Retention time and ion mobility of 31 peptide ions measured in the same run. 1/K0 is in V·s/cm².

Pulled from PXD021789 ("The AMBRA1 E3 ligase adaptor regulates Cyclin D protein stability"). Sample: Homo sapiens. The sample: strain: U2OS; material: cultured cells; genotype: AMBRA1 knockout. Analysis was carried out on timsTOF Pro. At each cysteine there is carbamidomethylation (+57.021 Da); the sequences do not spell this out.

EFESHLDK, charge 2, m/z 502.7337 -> 1/K0 0.855, RT 4.8 min
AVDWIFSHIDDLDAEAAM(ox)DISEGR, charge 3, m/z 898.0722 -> 1/K0 1.116, RT 33.5 min
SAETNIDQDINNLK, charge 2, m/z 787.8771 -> 1/K0 1.029, RT 18.1 min
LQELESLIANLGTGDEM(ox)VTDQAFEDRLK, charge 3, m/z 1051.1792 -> 1/K0 1.091, RT 33.2 min
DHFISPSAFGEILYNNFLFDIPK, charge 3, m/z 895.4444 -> 1/K0 1.042, RT 42.2 min
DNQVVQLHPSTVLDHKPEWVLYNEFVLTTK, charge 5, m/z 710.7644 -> 1/K0 0.947, RT 30.7 min
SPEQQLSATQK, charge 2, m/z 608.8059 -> 1/K0 0.911, RT 5.7 min
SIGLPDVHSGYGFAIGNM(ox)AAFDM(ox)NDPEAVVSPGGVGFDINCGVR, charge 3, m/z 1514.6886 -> 1/K0 1.233, RT 32.8 min
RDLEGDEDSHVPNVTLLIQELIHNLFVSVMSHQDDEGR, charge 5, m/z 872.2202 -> 1/K0 1.076, RT 47.0 min
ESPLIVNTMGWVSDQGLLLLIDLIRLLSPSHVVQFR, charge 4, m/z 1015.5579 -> 1/K0 1.147, RT 47.2 min
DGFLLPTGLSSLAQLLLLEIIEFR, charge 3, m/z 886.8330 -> 1/K0 1.132, RT 47.3 min
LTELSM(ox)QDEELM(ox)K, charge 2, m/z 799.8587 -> 1/K0 1.050, RT 13.3 min
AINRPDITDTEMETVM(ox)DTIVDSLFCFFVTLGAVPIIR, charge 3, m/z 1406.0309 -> 1/K0 1.221, RT 47.3 min
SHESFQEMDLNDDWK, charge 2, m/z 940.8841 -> 1/K0 1.099, RT 19.1 min
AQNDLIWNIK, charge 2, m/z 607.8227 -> 1/K0 0.929, RT 21.4 min
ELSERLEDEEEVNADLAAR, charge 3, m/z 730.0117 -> 1/K0 0.986, RT 19.7 min
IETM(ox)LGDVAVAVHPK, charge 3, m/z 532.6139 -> 1/K0 0.860, RT 18.6 min
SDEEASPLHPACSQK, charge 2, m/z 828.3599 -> 1/K0 1.048, RT 6.5 min
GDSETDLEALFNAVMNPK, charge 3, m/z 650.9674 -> 1/K0 0.917, RT 37.7 min
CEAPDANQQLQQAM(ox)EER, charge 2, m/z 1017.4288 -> 1/K0 1.163, RT 12.0 min
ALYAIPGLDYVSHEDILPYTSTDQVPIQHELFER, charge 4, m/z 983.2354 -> 1/K0 0.987, RT 34.1 min
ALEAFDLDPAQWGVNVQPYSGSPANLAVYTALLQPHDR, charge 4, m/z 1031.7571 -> 1/K0 1.195, RT 39.3 min
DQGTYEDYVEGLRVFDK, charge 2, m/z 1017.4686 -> 1/K0 1.170, RT 25.8 min
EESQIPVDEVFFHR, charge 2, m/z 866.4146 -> 1/K0 1.091, RT 23.4 min
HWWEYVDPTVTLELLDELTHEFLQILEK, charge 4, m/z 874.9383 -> 1/K0 1.046, RT 47.1 min
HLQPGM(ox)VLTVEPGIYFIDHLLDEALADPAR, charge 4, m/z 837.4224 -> 1/K0 1.061, RT 43.5 min
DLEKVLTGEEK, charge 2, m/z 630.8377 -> 1/K0 0.944, RT 17.3 min
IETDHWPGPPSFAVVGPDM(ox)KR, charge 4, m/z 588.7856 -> 1/K0 0.889, RT 22.1 min
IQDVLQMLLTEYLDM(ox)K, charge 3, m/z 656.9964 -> 1/K0 0.912, RT 42.2 min
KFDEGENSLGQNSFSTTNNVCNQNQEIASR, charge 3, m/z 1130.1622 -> 1/K0 1.071, RT 16.9 min
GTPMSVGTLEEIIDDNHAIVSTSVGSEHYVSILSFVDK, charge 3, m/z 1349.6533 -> 1/K0 1.251, RT 38.3 min